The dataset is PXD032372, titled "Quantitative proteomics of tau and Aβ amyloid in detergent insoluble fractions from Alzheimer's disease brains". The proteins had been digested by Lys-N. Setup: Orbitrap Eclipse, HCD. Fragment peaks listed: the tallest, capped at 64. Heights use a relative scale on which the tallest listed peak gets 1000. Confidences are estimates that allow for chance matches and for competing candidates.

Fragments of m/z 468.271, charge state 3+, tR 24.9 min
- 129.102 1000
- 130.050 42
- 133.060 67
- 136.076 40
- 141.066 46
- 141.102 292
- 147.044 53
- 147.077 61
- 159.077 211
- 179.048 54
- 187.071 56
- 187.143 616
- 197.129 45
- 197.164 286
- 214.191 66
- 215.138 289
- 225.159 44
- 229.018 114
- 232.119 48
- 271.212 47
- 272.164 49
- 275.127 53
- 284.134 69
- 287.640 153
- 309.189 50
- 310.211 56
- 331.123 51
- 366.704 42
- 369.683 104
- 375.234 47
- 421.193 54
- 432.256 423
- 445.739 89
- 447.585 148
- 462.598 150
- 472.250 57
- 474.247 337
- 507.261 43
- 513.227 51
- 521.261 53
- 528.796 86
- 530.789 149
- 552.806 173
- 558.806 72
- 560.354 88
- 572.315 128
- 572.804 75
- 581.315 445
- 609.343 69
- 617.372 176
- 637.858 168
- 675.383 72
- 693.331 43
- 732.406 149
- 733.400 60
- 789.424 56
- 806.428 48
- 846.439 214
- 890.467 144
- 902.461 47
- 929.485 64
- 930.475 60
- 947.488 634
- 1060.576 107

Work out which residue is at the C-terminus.
Serine, written S.

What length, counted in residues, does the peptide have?
The peptide has 12 residues.

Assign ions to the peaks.
y3 +RLS = 375.234, y4 +G = 432.256, y5 +K[+57.0215] = 617.372, y5++ = 309.189, y6 +D = 732.406, y6++ = 366.704, y7 +N = 846.439, y8 +T = 947.488, y8++ = 474.247, y9 +I = 1060.576, y9++ = 530.789, y10++ +T = 581.315, y11++ +I = 637.858, y8-H2O = 929.485, y10-H2O++ = 572.315, y10-NH3++ = 572.804, b2-NH3 = 225.159, a2 = 214.191, parent-NH3+++ = 462.598, int TND = 331.123

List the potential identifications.
KITITNDK[+57.0215]GRLS
Posterior probability: 85%
Not ruled out: anything else - 15%